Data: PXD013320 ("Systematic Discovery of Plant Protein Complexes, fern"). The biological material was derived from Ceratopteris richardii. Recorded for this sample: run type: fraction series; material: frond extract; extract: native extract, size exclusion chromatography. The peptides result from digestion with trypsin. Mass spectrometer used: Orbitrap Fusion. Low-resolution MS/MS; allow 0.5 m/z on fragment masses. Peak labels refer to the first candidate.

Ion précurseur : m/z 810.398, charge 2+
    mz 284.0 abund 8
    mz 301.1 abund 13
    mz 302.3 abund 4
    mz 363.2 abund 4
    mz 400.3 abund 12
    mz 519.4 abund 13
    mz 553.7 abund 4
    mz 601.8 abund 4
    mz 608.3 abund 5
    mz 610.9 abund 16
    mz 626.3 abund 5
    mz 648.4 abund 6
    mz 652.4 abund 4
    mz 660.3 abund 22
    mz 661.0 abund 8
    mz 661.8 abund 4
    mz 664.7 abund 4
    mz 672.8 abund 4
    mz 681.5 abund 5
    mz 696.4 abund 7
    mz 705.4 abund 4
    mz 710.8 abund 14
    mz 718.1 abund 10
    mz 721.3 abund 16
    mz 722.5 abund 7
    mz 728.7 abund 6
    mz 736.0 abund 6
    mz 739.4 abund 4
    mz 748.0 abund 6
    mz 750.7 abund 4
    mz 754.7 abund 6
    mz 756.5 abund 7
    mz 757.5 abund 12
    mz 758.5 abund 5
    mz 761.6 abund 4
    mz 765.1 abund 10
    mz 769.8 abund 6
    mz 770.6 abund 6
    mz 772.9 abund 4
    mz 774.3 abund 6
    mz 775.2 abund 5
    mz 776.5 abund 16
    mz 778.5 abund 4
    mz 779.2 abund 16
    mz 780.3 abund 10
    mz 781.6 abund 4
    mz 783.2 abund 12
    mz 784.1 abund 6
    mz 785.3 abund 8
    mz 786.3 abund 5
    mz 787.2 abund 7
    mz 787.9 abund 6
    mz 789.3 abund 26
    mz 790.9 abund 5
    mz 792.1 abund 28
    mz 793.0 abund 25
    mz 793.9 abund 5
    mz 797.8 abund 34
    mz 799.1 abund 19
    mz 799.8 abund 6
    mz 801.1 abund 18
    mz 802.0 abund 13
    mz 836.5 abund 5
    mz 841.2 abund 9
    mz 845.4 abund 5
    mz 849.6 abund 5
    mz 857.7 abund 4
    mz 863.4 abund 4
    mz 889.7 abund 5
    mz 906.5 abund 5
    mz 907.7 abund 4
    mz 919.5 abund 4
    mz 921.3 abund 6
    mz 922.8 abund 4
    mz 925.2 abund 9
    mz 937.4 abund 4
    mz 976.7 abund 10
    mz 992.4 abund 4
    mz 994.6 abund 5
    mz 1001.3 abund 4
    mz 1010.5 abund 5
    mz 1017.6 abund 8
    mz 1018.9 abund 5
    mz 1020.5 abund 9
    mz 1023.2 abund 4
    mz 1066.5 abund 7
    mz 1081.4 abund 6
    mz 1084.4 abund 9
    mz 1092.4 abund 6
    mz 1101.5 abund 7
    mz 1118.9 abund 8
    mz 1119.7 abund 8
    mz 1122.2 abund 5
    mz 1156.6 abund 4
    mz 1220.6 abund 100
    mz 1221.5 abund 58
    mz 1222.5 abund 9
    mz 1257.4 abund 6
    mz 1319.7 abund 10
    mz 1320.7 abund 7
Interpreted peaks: 363.2 y3 | 519.4 y5 | 705.4 y6 | 776.5 y7 | 1220.6 y11 | 610.9 y11²⁺ | 1319.7 y12 | 660.3 y12²⁺ | 301.1 b2 | 400.3 b3 | 1101.5 b9 | 284.0 b2-NH3 | 1221.5 y11 13C | 1320.7 y12 13C
Candidate peptides:
  WNVPTM(ox)VAWGVTDK (90%)
Modified residues: oxidation on M6
Elemental formula: C74H110N18O21S
Monoisotopic mass: 1618.7814 Da
Explained intensity: 30%
Protein's organism: Ceratopteris richardii
Measured neutral mass: 1618.781 Da
Order taken from the database: W1-N2, P4-V7, G10-V11, T12-K14